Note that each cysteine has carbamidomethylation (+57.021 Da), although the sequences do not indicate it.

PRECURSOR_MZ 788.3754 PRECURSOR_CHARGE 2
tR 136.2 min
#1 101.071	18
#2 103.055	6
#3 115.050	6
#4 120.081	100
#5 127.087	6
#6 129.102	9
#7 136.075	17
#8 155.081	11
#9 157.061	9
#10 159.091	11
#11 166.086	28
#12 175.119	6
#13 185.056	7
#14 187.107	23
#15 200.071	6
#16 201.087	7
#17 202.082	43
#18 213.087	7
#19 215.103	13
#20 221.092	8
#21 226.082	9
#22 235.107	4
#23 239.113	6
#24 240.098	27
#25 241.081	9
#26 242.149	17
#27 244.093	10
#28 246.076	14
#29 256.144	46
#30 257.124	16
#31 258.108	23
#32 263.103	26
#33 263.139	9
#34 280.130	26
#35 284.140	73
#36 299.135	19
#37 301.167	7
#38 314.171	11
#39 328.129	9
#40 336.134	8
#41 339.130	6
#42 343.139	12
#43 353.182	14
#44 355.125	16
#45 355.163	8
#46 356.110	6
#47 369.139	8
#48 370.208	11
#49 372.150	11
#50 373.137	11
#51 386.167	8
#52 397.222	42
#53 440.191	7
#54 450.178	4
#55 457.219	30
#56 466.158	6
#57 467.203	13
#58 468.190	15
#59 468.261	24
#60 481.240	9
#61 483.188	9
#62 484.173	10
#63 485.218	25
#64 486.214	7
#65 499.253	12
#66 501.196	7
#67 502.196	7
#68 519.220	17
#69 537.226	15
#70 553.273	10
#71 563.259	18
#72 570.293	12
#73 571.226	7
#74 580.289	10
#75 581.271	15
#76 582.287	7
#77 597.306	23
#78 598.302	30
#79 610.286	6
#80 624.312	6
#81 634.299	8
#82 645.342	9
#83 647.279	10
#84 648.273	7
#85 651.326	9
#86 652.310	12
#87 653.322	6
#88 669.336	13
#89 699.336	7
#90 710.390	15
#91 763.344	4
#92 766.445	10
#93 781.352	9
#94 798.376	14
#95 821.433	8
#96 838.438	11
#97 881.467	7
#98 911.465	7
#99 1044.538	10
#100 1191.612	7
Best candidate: SNPWLAELQQENF
Certainty: near certain
Modified residues: none; Formula: C71H102N18O23; Mass error: -0.2 ppm; Cleavages seen: 10 of 12; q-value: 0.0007; Neutral mass: 1574.736 Da
Ion assignments:
immonium Q 101.071
immonium F 120.081
immonium W 159.091
y1 166.086
b2-NH3 185.056
b2 202.082
y2-NH3 263.103
y2 280.130
b3 299.135
int(LAE) 314.171
int(LQQ) 370.208
int(QEN) 372.150
int(QQE) 386.167
int(PWL) 397.222
a4 457.219
b4-H2O 467.203
b4-NH3 468.190
int(PWLA) 468.261
b4 485.218
int(ELQQ) 499.253
y4-H2O 519.220
y4 537.226
b5-H2O 580.289
b5-NH3 581.271
int(PWLAE) 597.306
b5 598.302
y5-H2O 647.279
y5-NH3 648.273
b6-H2O 651.326
b6-NH3 652.310
b6 669.336
int(PWLAEL) 710.390
b7-NH3 781.352
b7 798.376
b8 911.465

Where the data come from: Proteolytic enzyme: trypsin. Acquired on Q Exactive HF with HCD.